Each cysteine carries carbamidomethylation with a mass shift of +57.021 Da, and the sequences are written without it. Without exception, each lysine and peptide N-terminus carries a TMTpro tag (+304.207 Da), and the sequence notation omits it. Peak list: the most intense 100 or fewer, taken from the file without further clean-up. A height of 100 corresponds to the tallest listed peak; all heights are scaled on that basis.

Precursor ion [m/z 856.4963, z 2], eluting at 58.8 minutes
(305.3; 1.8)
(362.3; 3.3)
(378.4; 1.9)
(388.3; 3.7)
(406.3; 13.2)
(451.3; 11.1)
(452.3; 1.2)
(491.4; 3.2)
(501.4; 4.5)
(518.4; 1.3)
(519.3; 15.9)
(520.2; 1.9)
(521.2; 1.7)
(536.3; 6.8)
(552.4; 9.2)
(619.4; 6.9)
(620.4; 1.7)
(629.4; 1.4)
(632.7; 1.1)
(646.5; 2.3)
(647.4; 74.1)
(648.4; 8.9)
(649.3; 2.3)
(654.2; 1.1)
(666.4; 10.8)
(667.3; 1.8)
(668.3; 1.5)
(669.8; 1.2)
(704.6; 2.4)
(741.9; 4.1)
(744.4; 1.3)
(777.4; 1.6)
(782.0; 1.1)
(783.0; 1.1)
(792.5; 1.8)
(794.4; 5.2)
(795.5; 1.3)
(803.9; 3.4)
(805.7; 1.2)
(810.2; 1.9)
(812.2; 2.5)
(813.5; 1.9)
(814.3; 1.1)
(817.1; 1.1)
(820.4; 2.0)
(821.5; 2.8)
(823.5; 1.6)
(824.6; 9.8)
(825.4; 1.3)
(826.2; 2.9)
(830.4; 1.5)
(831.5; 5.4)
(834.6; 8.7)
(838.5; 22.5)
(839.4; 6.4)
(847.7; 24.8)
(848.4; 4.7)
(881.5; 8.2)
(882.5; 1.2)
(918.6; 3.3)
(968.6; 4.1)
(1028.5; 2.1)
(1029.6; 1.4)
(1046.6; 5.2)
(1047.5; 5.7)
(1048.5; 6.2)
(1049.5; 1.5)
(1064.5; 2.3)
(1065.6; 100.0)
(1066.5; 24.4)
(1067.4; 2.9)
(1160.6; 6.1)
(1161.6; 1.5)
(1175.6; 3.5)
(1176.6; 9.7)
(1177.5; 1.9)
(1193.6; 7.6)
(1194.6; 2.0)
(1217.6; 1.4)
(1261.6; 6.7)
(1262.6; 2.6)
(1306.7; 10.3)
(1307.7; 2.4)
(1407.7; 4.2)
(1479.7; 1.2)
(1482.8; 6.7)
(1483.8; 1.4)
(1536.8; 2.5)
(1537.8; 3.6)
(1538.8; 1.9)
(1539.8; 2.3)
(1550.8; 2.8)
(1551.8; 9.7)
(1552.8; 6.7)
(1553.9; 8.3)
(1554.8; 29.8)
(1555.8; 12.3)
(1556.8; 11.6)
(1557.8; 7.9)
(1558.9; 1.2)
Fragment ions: 451.3 -> y1+ +K, 552.4 -> y2+ +T, 666.4 -> y3+ +N, 794.4 -> y4+ +Q, 881.5 -> y5+ +S, 968.6 -> y6+ +S, 1065.6 -> y7+ +P, 1193.6 -> y8+ +Q, 1306.7 -> y9+ +L, 406.3 -> b1+ +T, 519.3 -> b2+ +L, 647.4 -> b3+ +Q, 831.5 -> b5+ +PS, 918.6 -> b6+ +S, 1046.6 -> b7+ +Q, 1160.6 -> b8+ +N, 1261.6 -> b9+ +T, 1047.5 -> y7-H2O+, 1048.5 -> y7-NH3+, 1175.6 -> y8-H2O+, 1176.6 -> y8-NH3+, 501.4 -> b2-H2O+, 1028.5 -> b7-H2O+, 491.4 -> a2+, 619.4 -> a3+, 847.7 -> prec-H2O++, 452.3 -> y1+ isotope, 520.2 -> b2+ isotope, 667.3 -> y3+ isotope, 795.5 -> y4+ isotope, 882.5 -> y5+ isotope, 1049.5 -> y7-NH3+ isotope, 1066.5 -> y7+ isotope, 1161.6 -> b8+ isotope, 1177.5 -> y8-NH3+ isotope, 1194.6 -> y8+ isotope, 1262.6 -> b9+ isotope, 1307.7 -> y9+ isotope
Putative peptide: TLQPSSQNTK
Reliability: 99%
Competing matches: nothing close
Modifications: only the fixed ones; Chemical formula: C61[13C]14H128N16[15N]4O24; Calculated monoisotopic mass: 1710.9761 Da; Precursor error: +1.1 ppm; Explained intensity: 61%; Bonds covered: 9 of 9; Source protein: Chromatin assembly factor 1 subunit B (CHAF1B, Q13112); Neutral mass: 1710.978 Da; Residues whose order the peaks leave open: none

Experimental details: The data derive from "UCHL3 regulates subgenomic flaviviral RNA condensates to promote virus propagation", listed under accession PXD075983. Source species: Homo sapiens. Experimental condition: strain: HEK293; material: streptavidin pulldown of cell lysate; extract: biotinylated proteins (BASU proximity labelling, streptavidin enrichment); mixed conditions: ZIKV sfRNA-BoxB or control RNA motif, Zika virus or mock infection. The protease here was trypsin. Spectra were recorded on Q Exactive HF using CID fragmentation. Low-resolution MS/MS; allow 0.5 m/z on fragment masses.